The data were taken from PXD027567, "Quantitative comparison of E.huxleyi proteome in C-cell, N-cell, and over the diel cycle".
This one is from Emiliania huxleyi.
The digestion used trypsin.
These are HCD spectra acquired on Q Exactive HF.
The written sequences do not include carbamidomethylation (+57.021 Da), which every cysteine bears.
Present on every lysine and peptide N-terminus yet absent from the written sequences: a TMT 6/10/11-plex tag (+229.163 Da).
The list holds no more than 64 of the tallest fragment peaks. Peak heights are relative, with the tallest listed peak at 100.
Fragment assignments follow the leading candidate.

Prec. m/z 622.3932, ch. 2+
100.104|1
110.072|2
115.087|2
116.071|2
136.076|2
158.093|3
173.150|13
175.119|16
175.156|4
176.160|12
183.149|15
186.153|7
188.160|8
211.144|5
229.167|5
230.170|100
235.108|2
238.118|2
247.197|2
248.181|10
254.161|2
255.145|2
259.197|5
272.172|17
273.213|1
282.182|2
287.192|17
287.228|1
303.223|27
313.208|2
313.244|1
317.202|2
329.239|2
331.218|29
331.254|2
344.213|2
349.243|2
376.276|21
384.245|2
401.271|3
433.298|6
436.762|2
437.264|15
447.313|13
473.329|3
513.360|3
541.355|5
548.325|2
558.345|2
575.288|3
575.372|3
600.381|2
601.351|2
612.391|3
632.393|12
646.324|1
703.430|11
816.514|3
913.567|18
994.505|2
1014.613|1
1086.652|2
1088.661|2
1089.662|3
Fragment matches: {"230.170": "whole tag", "282.182": "internal-PIA", "303.223": "a(1)", "331.218": "b(1)", "376.276": "y(1)", "447.313": "y(2)", "513.360": "a(3)", "541.355": "b(3)", "558.345": "y(3)-NH3", "575.372": "y(3)", "612.391": "b(4)", "632.393": "y(4)", "703.430": "y(5)", "816.514": "y(6)", "913.567": "y(7)"}
Top hit: TPIAGQAK
Match confidence: very strong, 99%
PTMs: only the fixed ones; Elemental formula: C50[13C]8H100N12[15N]2O15; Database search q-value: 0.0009; Order not shown by the fragments: none